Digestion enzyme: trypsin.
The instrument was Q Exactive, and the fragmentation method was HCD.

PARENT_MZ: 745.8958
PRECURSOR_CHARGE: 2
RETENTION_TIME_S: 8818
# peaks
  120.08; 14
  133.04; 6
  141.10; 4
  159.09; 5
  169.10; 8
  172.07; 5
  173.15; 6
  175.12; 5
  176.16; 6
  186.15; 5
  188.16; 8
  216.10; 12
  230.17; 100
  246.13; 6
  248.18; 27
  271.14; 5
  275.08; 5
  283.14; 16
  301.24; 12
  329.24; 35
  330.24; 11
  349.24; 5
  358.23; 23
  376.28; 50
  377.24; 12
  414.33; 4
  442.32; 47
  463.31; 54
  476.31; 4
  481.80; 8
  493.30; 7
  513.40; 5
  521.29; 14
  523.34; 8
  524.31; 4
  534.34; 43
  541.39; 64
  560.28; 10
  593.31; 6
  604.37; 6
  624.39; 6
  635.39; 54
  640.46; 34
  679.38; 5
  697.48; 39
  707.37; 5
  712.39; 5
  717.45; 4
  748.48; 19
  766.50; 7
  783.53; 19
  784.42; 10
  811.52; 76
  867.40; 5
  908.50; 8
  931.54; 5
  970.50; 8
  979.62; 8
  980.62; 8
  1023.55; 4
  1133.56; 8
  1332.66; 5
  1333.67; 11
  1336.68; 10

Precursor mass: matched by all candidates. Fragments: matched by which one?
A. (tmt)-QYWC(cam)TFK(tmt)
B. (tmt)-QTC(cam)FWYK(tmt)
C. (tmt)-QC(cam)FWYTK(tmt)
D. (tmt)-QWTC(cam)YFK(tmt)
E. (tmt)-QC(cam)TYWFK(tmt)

A
For the b and y ions, the match counts are 10 for A, 3 for B, 3 for C, 4 for D and 4 for E.

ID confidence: very strong
Peaks accounted for:
imm(F) 120.08
imm(C(cam)) 133.04
imm(W) 159.09
tag ion 230.17
a1 330.24
b1 358.23
y1 376.28
a2 493.30
b2 521.29
y2 523.34
y3 624.39
a3 679.38
b3 707.37
y4 784.42
b4 867.40
y5 970.50
y6 1133.56